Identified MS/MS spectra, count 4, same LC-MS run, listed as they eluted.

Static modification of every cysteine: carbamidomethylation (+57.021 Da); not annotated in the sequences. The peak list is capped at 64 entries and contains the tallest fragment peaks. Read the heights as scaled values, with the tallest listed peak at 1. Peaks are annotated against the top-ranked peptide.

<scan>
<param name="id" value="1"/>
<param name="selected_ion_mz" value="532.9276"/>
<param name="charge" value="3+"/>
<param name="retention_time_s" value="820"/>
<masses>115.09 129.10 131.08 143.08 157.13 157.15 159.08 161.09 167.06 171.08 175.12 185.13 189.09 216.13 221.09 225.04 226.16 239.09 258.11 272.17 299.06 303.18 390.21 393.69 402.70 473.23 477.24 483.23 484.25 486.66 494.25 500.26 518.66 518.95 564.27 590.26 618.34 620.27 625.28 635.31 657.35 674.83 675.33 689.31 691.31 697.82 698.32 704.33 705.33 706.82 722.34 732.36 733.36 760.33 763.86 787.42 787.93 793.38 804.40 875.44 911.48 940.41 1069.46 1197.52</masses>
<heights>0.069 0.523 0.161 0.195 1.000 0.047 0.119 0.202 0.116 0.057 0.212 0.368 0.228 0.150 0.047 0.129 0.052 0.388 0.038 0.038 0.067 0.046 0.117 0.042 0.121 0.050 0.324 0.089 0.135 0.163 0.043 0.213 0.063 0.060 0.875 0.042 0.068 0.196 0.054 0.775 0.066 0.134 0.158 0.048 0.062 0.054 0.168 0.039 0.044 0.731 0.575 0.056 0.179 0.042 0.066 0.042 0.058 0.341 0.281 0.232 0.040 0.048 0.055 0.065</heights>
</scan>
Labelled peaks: y1 +R 175.12; y2 +Q 303.18; y3 +S 390.21; y4 +S 477.24; y5 +S 564.27; y6 +A 635.31; y7 +S 722.34; y8 +A 793.38; y9 +M[Oxidation] 940.41; y10 +E 1069.46; y11 +Q 1197.52; y13^2+ +SK 706.82; b2 +AL 185.13; b6 657.35; b7 +M[Oxidation] 804.40; b7^2+ 402.70; b8 +A 875.44; y7-18 704.33; y11-18^2+ 590.26; y13-64^2+ 674.83; y13-18^2+ 697.82; y13-17^2+ 698.32; b7-18^2+ 393.69; a2 157.13; int. AS-28 131.08; int. AS 159.08; int. SK 216.13; int. QE 258.11; int. SKQE 473.23; y13-64^2+ 13C 675.33
Candidate peptides: {"ALSKQEM[Oxidation]ASASSSQR": "very high, 99%"}
Cleavages seen: 12 of 14

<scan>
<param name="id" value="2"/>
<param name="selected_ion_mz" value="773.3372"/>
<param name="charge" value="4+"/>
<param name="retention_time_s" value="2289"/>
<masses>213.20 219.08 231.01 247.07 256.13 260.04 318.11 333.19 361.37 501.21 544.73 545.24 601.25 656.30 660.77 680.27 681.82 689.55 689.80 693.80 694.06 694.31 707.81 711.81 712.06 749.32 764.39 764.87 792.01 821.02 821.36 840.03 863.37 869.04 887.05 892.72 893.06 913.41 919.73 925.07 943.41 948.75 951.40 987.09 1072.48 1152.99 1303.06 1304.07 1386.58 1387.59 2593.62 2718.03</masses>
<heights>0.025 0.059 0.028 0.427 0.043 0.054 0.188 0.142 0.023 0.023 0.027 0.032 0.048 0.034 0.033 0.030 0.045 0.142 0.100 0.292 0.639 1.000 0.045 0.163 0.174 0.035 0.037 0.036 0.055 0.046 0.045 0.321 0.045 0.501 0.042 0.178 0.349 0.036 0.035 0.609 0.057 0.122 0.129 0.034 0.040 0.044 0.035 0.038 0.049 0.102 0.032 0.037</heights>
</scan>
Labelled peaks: y3 +TGR 333.19; y9 951.40; y10^2+ +H 544.73; y14 1386.58; y14^2+ 693.80; y18^2+ 943.41; y23^3+ 792.01; y24^3+ +S 821.02; y25^3+ +G 840.03; y26^2+ +S 1303.06; y26^3+ 869.04; y27^3+ +A 892.72; y28^3+ +P 925.07; y28^4+ 694.06; y29^3+ +A 948.75; y29^4+ 711.81; y30^3+ +D 987.09; b2 +MD 247.07; b3 +A 318.11; y15-18^2+ 749.32; a2 219.08; int. PAS 256.13; y10^2+ 13C 545.24; y28^4+ 13C 694.31; y29^4+ 13C 712.06; y27^3+ 13C 893.06
Candidate peptides: {"MDAPASGSACSGLNKQEPGGSHGSETEDTGR": "high, 90%"}
Cleavages seen: 13 of 30
Organism: Homo sapiens

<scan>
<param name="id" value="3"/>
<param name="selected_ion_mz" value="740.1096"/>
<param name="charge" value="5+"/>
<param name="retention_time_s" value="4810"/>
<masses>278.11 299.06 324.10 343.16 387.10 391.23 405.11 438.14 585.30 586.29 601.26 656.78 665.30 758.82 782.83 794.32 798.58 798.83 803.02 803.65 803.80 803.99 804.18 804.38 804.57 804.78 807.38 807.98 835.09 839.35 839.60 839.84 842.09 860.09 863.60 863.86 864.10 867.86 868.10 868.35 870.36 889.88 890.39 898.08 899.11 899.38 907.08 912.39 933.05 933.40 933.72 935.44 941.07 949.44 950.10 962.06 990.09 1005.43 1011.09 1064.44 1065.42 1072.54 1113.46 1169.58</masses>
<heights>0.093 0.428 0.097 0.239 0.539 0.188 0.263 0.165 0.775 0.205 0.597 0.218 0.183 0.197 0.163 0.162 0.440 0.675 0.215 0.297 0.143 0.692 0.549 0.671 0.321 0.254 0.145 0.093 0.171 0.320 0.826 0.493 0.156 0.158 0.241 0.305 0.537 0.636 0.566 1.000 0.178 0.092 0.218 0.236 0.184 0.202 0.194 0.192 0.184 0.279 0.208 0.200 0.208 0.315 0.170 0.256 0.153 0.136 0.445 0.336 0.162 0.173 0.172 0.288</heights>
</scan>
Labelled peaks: y7 912.39; y10^2+ +STT 601.26; y11^2+ +Q 665.30; y16^2+ 889.88; y21^3+ 803.02; y23^3+ +SD 870.36; y25^3+ +GM 933.05; y26^3+ +S 962.06; y27^3+ +F 1011.09; y28^3+ +C 1064.44; b3 +DLN 343.16; y8-64 949.44; y11-17^2+ 656.78
Candidate peptides: {"DLNYCFSGMSDHRYGDGGSTFQSTTGHCVHM[Oxidation]R": "high, 90%"}
Cleavages seen: 11 of 31
Organism: Homo sapiens

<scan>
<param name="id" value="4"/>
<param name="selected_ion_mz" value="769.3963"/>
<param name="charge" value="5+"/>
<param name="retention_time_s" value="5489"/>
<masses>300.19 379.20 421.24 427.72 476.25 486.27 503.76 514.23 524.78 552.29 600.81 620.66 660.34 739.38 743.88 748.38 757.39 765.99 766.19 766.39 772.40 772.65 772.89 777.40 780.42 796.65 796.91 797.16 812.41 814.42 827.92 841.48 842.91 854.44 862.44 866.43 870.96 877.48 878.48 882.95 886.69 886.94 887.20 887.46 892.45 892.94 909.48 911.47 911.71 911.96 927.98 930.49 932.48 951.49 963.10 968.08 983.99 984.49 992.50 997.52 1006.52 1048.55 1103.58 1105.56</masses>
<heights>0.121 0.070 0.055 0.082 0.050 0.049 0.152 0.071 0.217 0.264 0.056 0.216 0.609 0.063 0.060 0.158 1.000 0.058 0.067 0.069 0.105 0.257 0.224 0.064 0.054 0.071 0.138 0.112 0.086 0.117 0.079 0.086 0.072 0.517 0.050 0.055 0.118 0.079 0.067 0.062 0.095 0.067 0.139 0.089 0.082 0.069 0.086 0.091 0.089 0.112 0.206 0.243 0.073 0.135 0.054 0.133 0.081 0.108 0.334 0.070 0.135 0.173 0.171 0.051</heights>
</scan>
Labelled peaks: y6 660.34; y7 +P 757.39; y7^2+ 379.20; y8 +P 854.44; y8^2+ 427.72; y9 +P 951.49; y9^2+ 476.25; y10 +P 1048.55; y10^2+ 524.78; y17^2+ 930.49; y17^3+ 620.66; y20^3+ +LNE 739.38; y21^3+ +N 777.40; b3 +SIV 300.19; b4 +W 486.27; b13^2+ 814.42; b14^2+ +L 870.96; b15^2+ +N 927.98; b16^2+ +E 992.50; b18^2+ +PE 1105.56; b23^3+ 932.48; b12-18^2+ 748.38; b14-17^2+ 862.44; b16-17^2+ 983.99; prec-17^5+ 765.99; int. PPTSM 514.23; prec-17^5+ 13C 766.19; prec-17^5+ 13C2 766.39; b16-17^2+ 13C 984.49
Candidate peptides: {"SIVWDEKKNQWVNLNEPEEEKKAPPPPPTSMPK": "high, 90%"}
Cleavages seen: 13 of 32
Organism: Homo sapiens

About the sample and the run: In terms of species, the sample is from Homo sapiens. Proteolysis was carried out with trypsin. Fragmentation mode: HCD.